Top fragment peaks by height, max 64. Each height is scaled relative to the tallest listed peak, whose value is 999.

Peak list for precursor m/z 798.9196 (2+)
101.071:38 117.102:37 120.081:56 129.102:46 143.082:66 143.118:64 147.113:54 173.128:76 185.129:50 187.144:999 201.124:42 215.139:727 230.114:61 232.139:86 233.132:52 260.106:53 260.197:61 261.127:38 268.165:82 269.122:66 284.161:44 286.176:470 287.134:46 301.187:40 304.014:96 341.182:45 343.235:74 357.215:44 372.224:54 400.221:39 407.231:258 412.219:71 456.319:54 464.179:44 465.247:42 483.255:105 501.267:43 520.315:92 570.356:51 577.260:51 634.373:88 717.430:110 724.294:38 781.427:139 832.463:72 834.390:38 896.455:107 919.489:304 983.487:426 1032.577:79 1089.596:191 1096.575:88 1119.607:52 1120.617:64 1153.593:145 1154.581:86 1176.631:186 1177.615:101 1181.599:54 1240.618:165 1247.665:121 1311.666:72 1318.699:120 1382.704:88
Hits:
  TLAASGISDFNIM[Oxidation]LK (prob. 99%)
Modifications: oxidation on M13 | Precursor error: +1.1 ppm | Explained intensity: 81% | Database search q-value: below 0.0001 | Taxon: Helicobacter cinaedi | Residues whose order the peaks leave open: T1-L2, F10-N11
Matched peaks: 120.081 imm. F, 129.102 y1-H2O, 143.082 AA internal, 147.113 y1, 173.128 IS-CO internal, 185.129 LA internal, 187.144 a2, 201.124 IS internal, 215.139 b2, 230.114 AAS internal, 233.132 IM[Oxidation]-CO internal, 260.197 y2, 261.127 IM[Oxidation] internal, 268.165 b3-H2O, 286.176 b3, 287.134 AASG internal, 343.235 y3-CH4SO, 357.215 b4, 407.231 y3, 456.319 y4-CH4SO, 464.179 SDFN internal, 483.255 b6-H2O, 501.267 b6, 520.315 y4, 717.430 y6-CH4SO, 781.427 y6, 832.463 y7-CH4SO, 896.455 y7, 919.489 y8-CH4SO, 983.487 y8, 1032.577 y9-CH4SO, 1089.596 y10-CH4SO, 1096.575 y9, 1153.593 y10, 1176.631 y11-CH4SO, 1240.618 y11, 1247.665 y12-CH4SO, 1311.666 y12, 1318.699 y13-CH4SO, 1382.704 y13

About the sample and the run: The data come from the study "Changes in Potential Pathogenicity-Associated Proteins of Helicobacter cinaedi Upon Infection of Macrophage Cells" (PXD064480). Source organism: Helicobacter cinaedi CCUG 18818 = ATCC BAA-847. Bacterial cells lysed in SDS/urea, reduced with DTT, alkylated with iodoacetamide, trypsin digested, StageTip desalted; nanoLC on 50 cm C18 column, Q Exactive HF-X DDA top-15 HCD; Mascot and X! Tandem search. Recorded for this sample: strain: ATCC BAA-847. Digested with trypsin.